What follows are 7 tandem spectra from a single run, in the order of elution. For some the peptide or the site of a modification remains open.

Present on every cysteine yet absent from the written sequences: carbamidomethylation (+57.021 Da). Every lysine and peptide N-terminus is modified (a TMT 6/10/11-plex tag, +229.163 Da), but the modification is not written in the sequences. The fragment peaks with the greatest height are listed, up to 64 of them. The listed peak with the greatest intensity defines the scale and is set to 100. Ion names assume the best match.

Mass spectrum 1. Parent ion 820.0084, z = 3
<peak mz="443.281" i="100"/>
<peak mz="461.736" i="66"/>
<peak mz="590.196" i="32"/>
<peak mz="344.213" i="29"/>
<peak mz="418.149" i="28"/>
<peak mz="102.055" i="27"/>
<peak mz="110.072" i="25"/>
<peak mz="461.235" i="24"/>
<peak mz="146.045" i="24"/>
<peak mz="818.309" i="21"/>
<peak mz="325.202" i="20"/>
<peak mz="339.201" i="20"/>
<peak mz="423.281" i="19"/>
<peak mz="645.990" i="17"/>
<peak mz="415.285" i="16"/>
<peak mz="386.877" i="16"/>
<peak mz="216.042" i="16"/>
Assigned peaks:
imm. E 102.055
imm. H 110.072
imm. Y(ph) 216.042
b4++ 339.201
b1+ 344.213
a2+ 415.285
y2+ 418.149
b2+ 443.281
b6++ 461.235
y4+ 590.196
y6+ 818.309
Assignment: NVPHEDICEDSDIDGDY[Phospho]R 90%

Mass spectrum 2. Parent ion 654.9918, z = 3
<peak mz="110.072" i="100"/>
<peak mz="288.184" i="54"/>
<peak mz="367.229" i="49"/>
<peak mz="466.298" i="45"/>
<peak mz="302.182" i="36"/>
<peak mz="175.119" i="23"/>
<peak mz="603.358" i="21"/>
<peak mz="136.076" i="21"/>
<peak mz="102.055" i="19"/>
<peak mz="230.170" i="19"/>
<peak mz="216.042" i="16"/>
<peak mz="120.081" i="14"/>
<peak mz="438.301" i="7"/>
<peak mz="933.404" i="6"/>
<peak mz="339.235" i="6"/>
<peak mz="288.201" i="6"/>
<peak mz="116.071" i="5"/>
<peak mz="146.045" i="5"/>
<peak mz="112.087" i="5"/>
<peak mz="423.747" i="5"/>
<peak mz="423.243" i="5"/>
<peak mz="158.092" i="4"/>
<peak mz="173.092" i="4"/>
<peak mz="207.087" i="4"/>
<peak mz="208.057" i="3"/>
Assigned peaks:
imm. E 102.055
imm. H 110.072
imm. R-NH3 112.087
imm. Y 136.076
y1-NH3+ 158.092
AT internal 173.092
y1+ 175.119
imm. Y(ph) 216.042
intact tag 230.170
y2+ 288.201
b3++ 302.182
a1+ 339.235
b1+ 367.229
b5++ 423.243
b5++ isotope 423.747
a2+ 438.301
b2+ 466.298
b3+ 603.358
y7+ 933.404
Assignment: HVHLENATEY[Phospho]ATLR 90%

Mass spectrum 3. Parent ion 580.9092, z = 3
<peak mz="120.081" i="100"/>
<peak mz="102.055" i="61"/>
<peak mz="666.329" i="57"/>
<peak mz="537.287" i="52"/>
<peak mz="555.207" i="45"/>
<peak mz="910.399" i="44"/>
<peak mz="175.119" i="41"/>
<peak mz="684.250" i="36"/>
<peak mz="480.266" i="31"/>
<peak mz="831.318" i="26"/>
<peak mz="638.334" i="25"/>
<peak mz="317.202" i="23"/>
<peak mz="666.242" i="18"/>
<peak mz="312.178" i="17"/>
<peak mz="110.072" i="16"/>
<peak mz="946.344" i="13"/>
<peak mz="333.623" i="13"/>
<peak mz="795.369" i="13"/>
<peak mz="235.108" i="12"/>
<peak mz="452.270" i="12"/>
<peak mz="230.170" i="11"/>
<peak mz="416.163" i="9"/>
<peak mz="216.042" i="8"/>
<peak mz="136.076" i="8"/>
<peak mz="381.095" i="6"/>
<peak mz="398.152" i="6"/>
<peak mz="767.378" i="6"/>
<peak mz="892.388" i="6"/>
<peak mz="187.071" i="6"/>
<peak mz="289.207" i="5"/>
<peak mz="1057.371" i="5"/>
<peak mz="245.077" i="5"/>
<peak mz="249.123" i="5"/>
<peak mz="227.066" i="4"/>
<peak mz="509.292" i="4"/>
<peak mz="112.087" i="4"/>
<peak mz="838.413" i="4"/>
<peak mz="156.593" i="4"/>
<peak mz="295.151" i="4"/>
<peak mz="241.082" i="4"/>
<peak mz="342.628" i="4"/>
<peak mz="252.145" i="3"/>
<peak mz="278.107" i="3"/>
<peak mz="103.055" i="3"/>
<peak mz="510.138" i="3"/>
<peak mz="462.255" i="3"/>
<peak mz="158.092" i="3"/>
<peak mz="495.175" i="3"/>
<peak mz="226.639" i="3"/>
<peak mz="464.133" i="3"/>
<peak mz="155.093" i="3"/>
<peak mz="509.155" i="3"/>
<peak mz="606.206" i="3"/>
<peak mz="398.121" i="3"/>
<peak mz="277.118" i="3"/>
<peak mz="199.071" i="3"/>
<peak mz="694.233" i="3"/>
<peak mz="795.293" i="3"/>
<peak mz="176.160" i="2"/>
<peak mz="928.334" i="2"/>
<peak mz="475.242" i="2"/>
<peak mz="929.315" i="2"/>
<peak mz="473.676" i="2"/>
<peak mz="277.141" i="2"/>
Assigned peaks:
imm. E 102.055
imm. H 110.072
imm. R-NH3 112.087
imm. F 120.081
imm. Y 136.076
y2++ 156.593
y1-NH3+ 158.092
y1+ 175.119
GE internal 187.071
imm. Y(ph) 216.042
ED-H2O internal 227.066
intact tag 230.170
ED internal 245.077
FE-CO internal 249.123
FE internal 277.118
y3++ 278.107
a1+ 289.207
y2-NH3+ 295.151
y2+ 312.178
b1+ 317.202
y4-H2O++ 333.623
y4++ 342.628
Y[Phospho]H internal 381.095
y5++ 416.163
a2+ 452.270
b2-H2O+ 462.255
y6++ 473.676
b2+ 480.266
a3+ 509.292
EY[Phospho]H internal 510.138
b3+ 537.287
y3+ 555.207
a4+ 638.334
y4-H2O+ 666.242
b4+ 666.329
y4+ 684.250
a5+ 767.378
b5+ 795.369
y5+ 831.318
b6-H2O+ 892.388
b6+ 910.399
y6-H2O+ 928.334
y6-NH3+ 929.315
y6+ 946.344
y7-H2O+ 1057.371
Assignment: SYGEEDFEY[Phospho]HR 99%

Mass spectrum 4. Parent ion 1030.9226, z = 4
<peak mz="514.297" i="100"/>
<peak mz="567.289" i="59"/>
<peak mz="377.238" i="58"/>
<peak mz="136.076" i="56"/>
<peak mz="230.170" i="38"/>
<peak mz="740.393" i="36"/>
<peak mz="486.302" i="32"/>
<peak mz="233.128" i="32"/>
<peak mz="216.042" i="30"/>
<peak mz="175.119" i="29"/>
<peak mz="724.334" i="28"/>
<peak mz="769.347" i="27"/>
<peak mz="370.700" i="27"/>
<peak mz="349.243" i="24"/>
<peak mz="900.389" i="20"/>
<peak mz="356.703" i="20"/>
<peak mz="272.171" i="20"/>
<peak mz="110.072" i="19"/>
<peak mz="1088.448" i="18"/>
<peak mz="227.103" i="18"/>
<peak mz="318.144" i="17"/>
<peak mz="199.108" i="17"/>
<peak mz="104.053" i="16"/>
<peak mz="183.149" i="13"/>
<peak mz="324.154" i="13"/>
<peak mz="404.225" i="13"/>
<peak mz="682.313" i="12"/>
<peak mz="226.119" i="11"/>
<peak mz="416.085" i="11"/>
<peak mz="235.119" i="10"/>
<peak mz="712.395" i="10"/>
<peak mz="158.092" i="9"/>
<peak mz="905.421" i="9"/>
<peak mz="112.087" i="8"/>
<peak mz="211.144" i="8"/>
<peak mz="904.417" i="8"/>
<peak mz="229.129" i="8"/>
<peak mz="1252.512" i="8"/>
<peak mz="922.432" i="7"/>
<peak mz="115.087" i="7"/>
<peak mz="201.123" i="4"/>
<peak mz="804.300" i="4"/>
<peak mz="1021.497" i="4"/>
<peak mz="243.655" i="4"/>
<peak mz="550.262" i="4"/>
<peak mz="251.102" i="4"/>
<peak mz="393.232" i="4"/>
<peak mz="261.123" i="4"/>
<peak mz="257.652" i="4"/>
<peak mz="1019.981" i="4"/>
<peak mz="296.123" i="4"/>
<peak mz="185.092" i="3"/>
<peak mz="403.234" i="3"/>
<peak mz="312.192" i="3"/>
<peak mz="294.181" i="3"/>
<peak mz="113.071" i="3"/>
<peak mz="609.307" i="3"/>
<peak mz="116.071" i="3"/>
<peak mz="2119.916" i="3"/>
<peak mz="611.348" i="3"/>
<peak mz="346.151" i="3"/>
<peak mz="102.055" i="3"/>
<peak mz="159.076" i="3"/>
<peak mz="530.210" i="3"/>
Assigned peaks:
imm. E 102.055
imm. M 104.053
imm. H 110.072
imm. R-NH3 112.087
imm. Y 136.076
y1-NH3+ 158.092
GT internal 159.076
y1+ 175.119
PE-CO internal 199.108
imm. Y(ph) 216.042
PE internal 227.103
y2-NH3+ 229.129
intact tag 230.170
PY-CO internal 233.128
HP internal 235.119
b2++ 257.652
PY internal 261.123
PYG internal 318.144
PEP internal 324.154
a1+ 349.243
b4++ 370.700
b1+ 377.238
y4+ 404.225
DY[Phospho]G internal 416.085
a2+ 486.302
b2+ 514.297
y5-NH3+ 550.262
y5+ 567.289
b3+ 611.348
y6+ 682.313
a4+ 712.395
b4+ 740.393
y7+ 769.347
y8+ 900.389
y10+ 1088.448
Assignment: FHPEPYGLEDDQRS[Phospho]MGYDDLDY[Phospho]GMMSDYGTAR 25% or FHPEPYGLEDDQRSMGY[Phospho]DDLDY[Phospho]GMMSDYGTAR 20% or FHPEPYGLEDDQRS[Phospho]MGY[Phospho]DDLDYGMMSDYGTAR 10% or FHPEPY[Phospho]GLEDDQRSMGYDDLDY[Phospho]GMMSDYGTAR 10%

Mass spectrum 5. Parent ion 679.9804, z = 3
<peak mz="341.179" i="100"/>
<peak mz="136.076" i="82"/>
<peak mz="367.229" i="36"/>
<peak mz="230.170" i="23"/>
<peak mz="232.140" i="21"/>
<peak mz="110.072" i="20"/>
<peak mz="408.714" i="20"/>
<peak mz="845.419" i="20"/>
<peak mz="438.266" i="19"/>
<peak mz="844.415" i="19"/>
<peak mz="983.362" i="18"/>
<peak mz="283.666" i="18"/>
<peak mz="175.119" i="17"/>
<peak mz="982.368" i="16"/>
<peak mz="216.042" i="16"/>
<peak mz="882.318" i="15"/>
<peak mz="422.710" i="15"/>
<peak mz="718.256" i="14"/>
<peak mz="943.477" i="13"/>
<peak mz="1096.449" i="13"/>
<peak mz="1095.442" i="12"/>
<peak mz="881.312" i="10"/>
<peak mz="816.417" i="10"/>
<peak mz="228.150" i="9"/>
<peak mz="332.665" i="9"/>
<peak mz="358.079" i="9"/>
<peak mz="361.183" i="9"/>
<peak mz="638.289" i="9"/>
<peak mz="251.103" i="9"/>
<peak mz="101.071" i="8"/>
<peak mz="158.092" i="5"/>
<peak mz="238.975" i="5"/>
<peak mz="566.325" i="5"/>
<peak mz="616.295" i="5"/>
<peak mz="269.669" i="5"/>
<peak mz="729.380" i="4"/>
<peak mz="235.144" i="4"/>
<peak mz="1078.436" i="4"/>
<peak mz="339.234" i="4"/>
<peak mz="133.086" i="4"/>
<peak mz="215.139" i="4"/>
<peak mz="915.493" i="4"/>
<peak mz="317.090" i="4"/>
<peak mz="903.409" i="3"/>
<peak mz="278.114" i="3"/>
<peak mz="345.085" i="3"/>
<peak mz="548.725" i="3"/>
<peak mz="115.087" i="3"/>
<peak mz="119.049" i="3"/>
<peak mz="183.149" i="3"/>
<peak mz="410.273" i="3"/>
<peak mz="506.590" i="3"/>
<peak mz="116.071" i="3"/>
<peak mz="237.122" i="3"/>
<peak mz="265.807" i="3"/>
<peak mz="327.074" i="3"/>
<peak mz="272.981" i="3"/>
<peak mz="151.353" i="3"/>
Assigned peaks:
imm. Q 101.071
imm. H 110.072
imm. Y 136.076
y1-NH3+ 158.092
y1+ 175.119
LT internal 215.139
imm. Y(ph) 216.042
intact tag 230.170
y2+ 232.140
NY internal 278.114
b3++ 283.666
TY[Phospho]-CO internal 317.090
TY[Phospho]-H2O internal 327.074
b4-NH3++ 332.665
a1+ 339.234
b4++ 341.179
TY[Phospho] internal 345.085
Y[Phospho]N internal 358.079
y3+ 361.183
b1+ 367.229
a2+ 410.273
b5++ 422.710
b2+ 438.266
b3+ 566.325
y5+ 638.289
a5+ 816.417
b5+ 844.415
b5+ isotope 845.419
y6+ 881.312
a6+ 915.493
b6+ 943.477
y7+ 982.368
y7+ isotope 983.362
y8+ 1095.442
y8+ isotope 1096.449
Assignment: HAQDYVLTY[Phospho]NYEGR 70% or HAQDYVLTYNY[Phospho]EGR 30%

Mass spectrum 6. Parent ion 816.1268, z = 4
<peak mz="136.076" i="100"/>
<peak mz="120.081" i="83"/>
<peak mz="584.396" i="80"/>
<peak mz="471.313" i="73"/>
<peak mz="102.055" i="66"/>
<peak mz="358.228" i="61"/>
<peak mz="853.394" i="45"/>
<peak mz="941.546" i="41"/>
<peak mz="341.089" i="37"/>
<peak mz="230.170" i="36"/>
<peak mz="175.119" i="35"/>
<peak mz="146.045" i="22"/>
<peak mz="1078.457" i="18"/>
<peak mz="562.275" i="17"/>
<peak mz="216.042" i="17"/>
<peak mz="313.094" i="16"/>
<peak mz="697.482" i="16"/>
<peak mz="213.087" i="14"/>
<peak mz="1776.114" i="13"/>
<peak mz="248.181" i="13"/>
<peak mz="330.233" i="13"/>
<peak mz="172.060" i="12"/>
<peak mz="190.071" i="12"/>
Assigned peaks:
imm. E 102.055
imm. F 120.081
imm. Y 136.076
y1+ 175.119
DP internal 213.087
imm. Y(ph) 216.042
intact tag 230.170
a1+ 330.233
b1+ 358.228
b2+ 471.313
y4+ 562.275
b3+ 584.396
b4+ 697.482
y6+ 853.394
b6+ 941.546
Assignment: QLIIEDPYY[Phospho]GNDSDFETVYQQCVR 40% or QLIIEDPY[Phospho]YGNDSDFETVYQQCVR 40%

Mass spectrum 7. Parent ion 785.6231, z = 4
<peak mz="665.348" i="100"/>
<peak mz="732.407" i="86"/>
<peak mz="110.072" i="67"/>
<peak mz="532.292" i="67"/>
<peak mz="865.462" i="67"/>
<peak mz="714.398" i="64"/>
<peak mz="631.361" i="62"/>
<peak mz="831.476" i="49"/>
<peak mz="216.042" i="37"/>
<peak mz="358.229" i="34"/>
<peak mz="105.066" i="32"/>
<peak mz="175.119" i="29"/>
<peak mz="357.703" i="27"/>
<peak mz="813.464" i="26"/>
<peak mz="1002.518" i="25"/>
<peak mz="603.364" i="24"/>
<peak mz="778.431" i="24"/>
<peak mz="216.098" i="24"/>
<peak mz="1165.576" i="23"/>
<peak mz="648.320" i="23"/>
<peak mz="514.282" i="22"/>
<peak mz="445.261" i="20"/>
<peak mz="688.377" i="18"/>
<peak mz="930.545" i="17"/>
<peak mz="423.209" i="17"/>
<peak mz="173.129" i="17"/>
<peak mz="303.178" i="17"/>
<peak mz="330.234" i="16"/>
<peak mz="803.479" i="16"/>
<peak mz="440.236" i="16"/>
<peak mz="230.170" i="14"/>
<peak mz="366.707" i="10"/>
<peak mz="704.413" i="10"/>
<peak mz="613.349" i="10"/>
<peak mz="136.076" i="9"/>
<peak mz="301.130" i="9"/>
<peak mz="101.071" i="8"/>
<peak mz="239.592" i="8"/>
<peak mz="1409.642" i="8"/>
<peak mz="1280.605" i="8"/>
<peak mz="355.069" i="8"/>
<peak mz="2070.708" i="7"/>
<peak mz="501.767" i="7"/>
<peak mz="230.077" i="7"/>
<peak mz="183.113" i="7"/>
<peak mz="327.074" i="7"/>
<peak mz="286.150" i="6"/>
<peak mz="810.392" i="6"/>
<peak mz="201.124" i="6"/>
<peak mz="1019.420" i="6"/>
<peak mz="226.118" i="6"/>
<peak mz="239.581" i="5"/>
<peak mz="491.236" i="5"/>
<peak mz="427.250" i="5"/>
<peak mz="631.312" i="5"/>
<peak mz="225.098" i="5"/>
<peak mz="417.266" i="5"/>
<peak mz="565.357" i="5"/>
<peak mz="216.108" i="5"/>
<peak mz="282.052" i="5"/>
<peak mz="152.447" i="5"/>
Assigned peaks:
imm. Q 101.071
imm. H 110.072
imm. Y 136.076
VT-CO internal 173.129
y1+ 175.119
VT-H2O internal 183.113
VT internal 201.124
imm. Y(ph) 216.042
SQ internal 216.098
HS internal 225.098
PQ internal 226.118
DN internal 230.077
intact tag 230.170
y2-NH3+ 286.150
YH internal 301.130
y2+ 303.178
a1+ 330.234
b1+ 358.229
a2+ 417.266
y3-NH3+ 423.209
b2-H2O+ 427.250
y3+ 440.236
b2+ 445.261
PQHQ internal 491.236
y8++ 501.767
b3-H2O+ 514.282
b3+ 532.292
a4+ 603.364
b4-H2O+ 613.349
b4+ 631.361
y5-NH3+ 648.320
y5+ 665.348
a5+ 704.413
b5-H2O+ 714.398
b5+ 732.407
y6+ 778.431
a6+ 803.479
b6-H2O+ 813.464
b6+ 831.476
y7+ 865.462
b7+ 930.545
y8+ 1002.518
y9+ 1165.576
y10+ 1280.605
y11+ 1409.642
Assignment: QSSVTVVSQY[Phospho]DNLEDYHSLPQHQR 55% or QSSVTVVS[Phospho]QYDNLEDYHSLPQHQR 45%

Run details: Species sampled: Homo sapiens. Tryptic digestion, phosphotyrosine immunoprecipitation followed by IMAC enrichment; label-free LC-MS/MS on a Q Exactive. Experimental condition: material: epithelial cells; health: HER2-positive breast cancer; extract: phosphotyrosine immunoprecipitation and IMAC phosphopeptide enrichment. Proteolysis was carried out with trypsin. Fragmentation: HCD; instrument: Q Exactive.